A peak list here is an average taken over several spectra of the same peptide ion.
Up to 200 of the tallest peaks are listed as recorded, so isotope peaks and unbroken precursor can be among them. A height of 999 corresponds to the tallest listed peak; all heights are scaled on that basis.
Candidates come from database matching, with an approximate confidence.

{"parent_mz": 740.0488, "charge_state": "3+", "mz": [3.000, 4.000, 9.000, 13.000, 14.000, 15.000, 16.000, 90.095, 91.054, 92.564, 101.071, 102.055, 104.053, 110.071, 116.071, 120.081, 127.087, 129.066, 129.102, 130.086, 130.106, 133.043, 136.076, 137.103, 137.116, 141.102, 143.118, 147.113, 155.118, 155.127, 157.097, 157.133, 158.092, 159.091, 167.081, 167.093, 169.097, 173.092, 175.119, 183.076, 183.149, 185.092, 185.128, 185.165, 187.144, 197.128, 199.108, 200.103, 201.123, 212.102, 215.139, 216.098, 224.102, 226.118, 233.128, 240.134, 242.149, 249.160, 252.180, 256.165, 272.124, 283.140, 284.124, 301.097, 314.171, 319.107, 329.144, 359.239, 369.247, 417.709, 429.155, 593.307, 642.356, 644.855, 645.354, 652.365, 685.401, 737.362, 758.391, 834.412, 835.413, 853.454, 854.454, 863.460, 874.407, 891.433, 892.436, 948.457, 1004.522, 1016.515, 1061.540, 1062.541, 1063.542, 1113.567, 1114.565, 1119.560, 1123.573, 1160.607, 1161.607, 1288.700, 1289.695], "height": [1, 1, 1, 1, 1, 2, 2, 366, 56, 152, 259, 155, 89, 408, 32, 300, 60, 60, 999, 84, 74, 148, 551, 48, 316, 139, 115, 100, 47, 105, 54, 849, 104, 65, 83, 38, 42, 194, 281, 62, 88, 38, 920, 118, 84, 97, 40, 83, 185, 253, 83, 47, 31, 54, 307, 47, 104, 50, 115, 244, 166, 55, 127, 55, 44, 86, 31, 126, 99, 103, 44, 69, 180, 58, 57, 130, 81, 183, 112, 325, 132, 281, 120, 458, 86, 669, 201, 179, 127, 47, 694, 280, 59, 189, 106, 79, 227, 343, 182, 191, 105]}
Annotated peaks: 102.06 (imm E) | 133.04 (imm C(cam)) | 157.13 (a2) | 158.09 (y1-NH3) | 175.12 (y1) | 185.13 (b2) | 212.10 (int. GPG) | 256.17 (b3) | 272.12 (int. AEA) | 301.10 (int. C(+57.02)SA-H2O) | 314.17 (int. LAE) | 319.11 (int. C(+57.02)SA) | 329.14 (int. AEAG) | 417.71 (y8 2+) | 593.31 (y5) | 644.86 (y13 2+) | 645.35 (y13 2+ isotope) | 737.36 (y7) | 834.41 (y8) | 835.41 (y8 isotope) | 874.41 (y9-NH3) | 891.43 (y9) | 892.44 (y9 isotope) | 1004.52 (y10) | 1061.54 (y11) | 1062.54 (y11 isotope) | 1063.54 (y11 2nd isotope) | 1160.61 (y12) | 1161.61 (y12 isotope) | 1288.70 (y13) | 1289.70 (y13 isotope)
Candidates, best first:
- ALAEAGC(+57.02)SAVKVGIGPGSICTTR, probability 99%
Mods: carbamidomethylation on C7
Monoisotopic mass: 2217.1246 Da
Explained intensity: 44%
Organism: Escherichia coli

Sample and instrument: Organism: Escherichia coli. The experiment used HCD for fragmentation.